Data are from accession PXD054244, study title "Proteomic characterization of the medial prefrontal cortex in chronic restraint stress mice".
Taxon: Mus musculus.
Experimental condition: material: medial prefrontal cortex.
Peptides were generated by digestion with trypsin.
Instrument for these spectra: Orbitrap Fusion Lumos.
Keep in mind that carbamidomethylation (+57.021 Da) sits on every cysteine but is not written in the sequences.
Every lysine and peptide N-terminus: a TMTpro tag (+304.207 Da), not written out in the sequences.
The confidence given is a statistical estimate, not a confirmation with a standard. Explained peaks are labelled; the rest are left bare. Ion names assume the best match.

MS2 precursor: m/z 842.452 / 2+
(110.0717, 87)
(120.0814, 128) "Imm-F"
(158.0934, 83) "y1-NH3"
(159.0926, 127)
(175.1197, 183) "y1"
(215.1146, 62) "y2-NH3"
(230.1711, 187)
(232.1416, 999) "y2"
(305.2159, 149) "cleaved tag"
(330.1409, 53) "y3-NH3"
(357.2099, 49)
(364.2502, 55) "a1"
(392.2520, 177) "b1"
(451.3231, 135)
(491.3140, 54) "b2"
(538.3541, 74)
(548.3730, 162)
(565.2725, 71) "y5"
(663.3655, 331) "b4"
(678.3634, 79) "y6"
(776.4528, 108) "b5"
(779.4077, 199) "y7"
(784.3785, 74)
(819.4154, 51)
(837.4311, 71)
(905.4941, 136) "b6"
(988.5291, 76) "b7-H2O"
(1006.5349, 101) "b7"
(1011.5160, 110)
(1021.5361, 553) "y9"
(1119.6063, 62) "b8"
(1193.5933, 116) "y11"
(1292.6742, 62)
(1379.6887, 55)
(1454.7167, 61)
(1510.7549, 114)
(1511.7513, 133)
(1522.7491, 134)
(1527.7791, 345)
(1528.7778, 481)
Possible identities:
- SVGDLETLAFDGR	near certain, 99%
Modifications: only the fixed ones
Calculated mass: 1682.8800 Da
Explained intensity: 60%
Backbone bonds with an ion: 9 of 12
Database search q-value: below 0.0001
Observed mass: 1682.889 Da
Residues the ladder does not order: G3-D4, A9-D11